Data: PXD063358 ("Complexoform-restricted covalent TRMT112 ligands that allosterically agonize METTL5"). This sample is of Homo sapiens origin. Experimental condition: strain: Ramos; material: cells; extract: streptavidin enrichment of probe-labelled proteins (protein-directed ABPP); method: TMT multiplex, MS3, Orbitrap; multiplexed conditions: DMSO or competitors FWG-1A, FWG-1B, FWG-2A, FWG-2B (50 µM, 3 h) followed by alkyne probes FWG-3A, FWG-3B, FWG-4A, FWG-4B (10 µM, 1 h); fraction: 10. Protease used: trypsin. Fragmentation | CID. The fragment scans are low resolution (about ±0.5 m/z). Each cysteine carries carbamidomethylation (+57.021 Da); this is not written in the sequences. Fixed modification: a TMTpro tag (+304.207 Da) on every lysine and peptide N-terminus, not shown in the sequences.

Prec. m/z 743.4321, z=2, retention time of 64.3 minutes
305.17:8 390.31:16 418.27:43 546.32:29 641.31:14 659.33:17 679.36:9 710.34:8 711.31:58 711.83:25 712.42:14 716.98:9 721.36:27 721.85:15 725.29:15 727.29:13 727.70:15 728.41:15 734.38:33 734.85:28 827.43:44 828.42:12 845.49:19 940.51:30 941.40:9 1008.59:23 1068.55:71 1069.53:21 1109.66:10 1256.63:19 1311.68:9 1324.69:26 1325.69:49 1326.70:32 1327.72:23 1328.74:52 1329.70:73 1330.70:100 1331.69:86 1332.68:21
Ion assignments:
1068.55 → y9
827.43 → y7
418.27 → b1
734.38 → p-H2O²⁺
940.51 → y8
546.32 → b2
1008.59 → b6
1069.53 → y9+i
845.49 → b5
659.33 → b3
390.31 → a1
728.41 → b4-H2O
641.31 → y5
828.42 → y7+i
1109.66 → b7
1311.68 → b9
941.40 → y8+i
Candidate: LQLSVYTTTR
Confidence: 99%
Elemental formula: C60[13C]7H113N15[15N]2O20
Monoisotopic mass: 1484.8523 Da
Cleavages seen: 7 of 9
From protein: Lipid scramblase CLPTM1L (CLPTM1L, Q96KA5)
Taxon: Homo sapiens
Residues whose order the peaks leave open: S4-V5